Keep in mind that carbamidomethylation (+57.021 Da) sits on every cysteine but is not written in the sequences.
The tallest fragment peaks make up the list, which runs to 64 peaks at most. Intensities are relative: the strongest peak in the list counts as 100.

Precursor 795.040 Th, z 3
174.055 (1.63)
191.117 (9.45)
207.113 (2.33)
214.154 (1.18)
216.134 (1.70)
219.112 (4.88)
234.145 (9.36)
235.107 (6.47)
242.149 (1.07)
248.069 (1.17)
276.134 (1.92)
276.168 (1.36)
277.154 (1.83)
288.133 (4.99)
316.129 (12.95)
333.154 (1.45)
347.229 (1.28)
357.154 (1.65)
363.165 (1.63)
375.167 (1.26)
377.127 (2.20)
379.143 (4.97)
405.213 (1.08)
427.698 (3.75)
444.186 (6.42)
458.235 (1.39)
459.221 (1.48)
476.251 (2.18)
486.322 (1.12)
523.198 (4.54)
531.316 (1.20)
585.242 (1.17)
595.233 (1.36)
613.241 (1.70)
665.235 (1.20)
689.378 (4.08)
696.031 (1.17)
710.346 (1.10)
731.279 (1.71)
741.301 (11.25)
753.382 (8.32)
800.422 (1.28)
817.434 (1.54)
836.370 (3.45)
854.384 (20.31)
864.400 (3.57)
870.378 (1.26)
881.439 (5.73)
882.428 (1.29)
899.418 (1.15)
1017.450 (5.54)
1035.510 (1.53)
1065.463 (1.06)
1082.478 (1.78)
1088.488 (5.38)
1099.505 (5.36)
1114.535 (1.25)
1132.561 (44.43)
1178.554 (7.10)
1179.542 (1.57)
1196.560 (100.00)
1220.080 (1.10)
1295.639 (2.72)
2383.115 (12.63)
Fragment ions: a2 (191.12), int. SF-28 (207.11), int. QI-28 (214.15), y2-18 (216.13), b2 (219.11), y2 (234.15), int. SF (235.11), int. QI (242.15), int. CS (248.07), int. FQ (276.13), int. IY (277.15), int. PW[Dioxidation]-28 (288.13), int. PW[Dioxidation] (316.13), y3 (347.23), int. SFQ (363.17), b3 (379.14), int. QIY (405.21), int. PW[Dioxidation]Q (444.19), int. SFQI (476.25), int. CSFQ (523.20), y5-64 (531.32), b5-18 (595.23), b5 (613.24), y7-64 (689.38), b6 (741.30), y7 (753.38), b7-18 (836.37), b7 (854.38), y8 (881.44), b8 (1017.45), y9-64 (1035.51), y9-17 (1082.48), b9 (1088.49), y9 (1099.51), y10-64 (1132.56), y10-18 (1178.55), y10-17 (1179.54), y10 (1196.56), y11 (1295.64), parent (2383.12)
Peptide candidates:
- AFCSFQIYAVPW[Dioxidation]QGTM[Oxidation]TLSK: 90%
Modifications: dioxidation on W12 and oxidation on M16; Molecular formula: C108H159N25O32S2; Monoisotopic mass: 2382.1024 Da; Explained intensity: 90%; Bond coverage: 13 of 19; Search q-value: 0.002; From protein: Cystatin-C (CST3, P01034); Location: 121-140; Taxon: Homo sapiens; Residues the ladder does not order: A1-F2, S4-F5, G14-T17, S19-K20

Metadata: The biological source of the sample is Homo sapiens. Sample details: material: cerebrospinal fluid. The proteins were cleaved with trypsin. Tandem mass spectra were obtained on Q Exactive. Fragments with a clear isotope pattern were recalculated as singly charged ions.